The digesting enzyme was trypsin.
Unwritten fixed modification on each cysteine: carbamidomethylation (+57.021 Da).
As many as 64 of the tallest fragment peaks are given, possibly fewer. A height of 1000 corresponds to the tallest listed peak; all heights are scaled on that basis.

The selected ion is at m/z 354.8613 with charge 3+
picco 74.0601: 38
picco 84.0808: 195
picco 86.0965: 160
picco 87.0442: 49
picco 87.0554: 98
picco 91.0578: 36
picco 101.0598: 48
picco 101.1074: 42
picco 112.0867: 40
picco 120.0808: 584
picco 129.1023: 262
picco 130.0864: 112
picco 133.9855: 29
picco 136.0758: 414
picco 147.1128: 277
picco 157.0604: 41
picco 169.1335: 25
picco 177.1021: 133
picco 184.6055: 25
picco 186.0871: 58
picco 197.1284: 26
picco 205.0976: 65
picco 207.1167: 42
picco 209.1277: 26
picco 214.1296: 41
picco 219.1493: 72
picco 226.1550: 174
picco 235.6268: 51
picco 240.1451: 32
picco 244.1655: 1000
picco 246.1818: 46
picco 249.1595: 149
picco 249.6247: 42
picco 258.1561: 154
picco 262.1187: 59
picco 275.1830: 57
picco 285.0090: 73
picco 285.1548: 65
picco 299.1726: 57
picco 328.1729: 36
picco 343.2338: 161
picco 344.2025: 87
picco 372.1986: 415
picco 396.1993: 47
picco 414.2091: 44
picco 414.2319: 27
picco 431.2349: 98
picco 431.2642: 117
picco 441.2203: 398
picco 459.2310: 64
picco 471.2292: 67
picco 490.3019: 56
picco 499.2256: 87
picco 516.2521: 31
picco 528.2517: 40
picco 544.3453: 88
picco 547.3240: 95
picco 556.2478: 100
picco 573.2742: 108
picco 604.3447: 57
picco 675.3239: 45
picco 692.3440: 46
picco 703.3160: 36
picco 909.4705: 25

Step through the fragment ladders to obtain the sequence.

With a charge of 3+, the precursor at m/z 354.8613 amounts to 1061.562 Da as a neutral molecule.

y-ion series, C-terminus onward, starting at 19.018 (water plus a proton):
y1 147.1128: +128.0950 = K
y2 244.1655: +97.0527 = P
y3 343.2338: +99.0683 = V
y4 490.3019: +147.0681 = F
y5 547.3240: +57.0221 = G
y6 604.3447: +57.0207 = G
Subtract the last y ion from the whole peptide (MH+): 458.22 = residues not identified by this step

b ladder (N-terminus first), start = proton (1.007):
b2 258.1561: +257.1488 = a gap, perhaps E + K, or R + T
b3 372.1986: +114.0425 = N
b4 459.2310: +87.0324 = S
b5 516.2521: +57.0211 = G
b6 573.2742: +57.0221 = G

Putting the steps together: [257.1488 Da]NSGGFVPK. This is not a full sequence.

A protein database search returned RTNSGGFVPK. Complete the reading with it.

The gap of 257.1488 is RT, calculated 257.149.
Its calculated mass is 1061.562 Da, and the precursor gives 1061.562.

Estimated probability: 99%
Identified fragments: y1++ at 74.06; immonium K-NH3 at 84.08; immonium N at 87.06; immonium K at 101.11; immonium R-NH3 at 112.09; immonium F at 120.08; y1-H2O at 129.10; y1-NH3 at 130.09; y1 at 147.11; internal VP-CO at 169.13; internal GF-CO at 177.10; internal VP at 197.13; internal GF at 205.10; y2-H2O at 226.16; b2-H2O at 240.15; y2 at 244.17; b5-H2O++ at 249.62; b2 at 258.16; internal GGF at 262.12; y3 at 343.23; a3 at 344.20; b3 at 372.20; a4 at 431.23; b4-H2O at 441.22; b4 at 459.23; y4 at 490.30; b5-NH3 at 499.23; b5 at 516.25; y5 at 547.32; b6-NH3 at 556.25; b6 at 573.27; y6 at 604.34; b7-NH3 at 703.32